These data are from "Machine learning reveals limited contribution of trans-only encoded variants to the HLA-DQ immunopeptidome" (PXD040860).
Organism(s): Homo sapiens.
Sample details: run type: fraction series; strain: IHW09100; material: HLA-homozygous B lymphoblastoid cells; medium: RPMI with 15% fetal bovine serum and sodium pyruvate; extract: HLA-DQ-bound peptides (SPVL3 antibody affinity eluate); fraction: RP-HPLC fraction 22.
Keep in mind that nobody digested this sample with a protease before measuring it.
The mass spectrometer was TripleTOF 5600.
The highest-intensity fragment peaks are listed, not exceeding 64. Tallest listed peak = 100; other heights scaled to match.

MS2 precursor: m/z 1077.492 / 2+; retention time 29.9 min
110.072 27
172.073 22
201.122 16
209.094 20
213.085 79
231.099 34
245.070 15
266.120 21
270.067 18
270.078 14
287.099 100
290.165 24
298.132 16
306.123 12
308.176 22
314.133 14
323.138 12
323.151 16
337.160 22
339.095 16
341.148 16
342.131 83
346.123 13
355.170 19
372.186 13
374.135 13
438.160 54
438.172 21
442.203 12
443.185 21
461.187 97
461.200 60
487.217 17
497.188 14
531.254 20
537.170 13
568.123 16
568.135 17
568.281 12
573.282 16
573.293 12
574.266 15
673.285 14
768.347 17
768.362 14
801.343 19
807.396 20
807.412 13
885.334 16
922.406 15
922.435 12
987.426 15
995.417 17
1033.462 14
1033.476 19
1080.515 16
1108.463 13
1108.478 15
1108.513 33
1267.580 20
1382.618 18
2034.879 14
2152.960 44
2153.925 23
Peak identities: imm. H 110.07 | b2 172.07 | y2-H2O 231.10 | b3-NH3 270.07 | b3 287.10 | internal HGI 308.18 | internal QHG 323.15 | internal AHQ 337.16 | internal PDE 342.13 | y3-H2O 346.12 | y4-H2O 443.19 | y4 461.19 | b5 487.22 | b6-H2O 568.28 | y5 574.27 | y7 768.35 | y9 1033.48 | y11 1267.58 | y12 1382.62 | b18 2034.88
Top hit: GNDLSVWDYAHQHGIPDET (0.99)
Molecular formula: C94H132N26O33; Theoretical neutral mass: 2152.9450 Da; Cleavages seen: 10 of 18; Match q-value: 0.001; Residues whose order the peaks leave open: G1-N2, L4-S5, V6-W7, Y9-A10, H11-Q12, H13-G14, P16-E18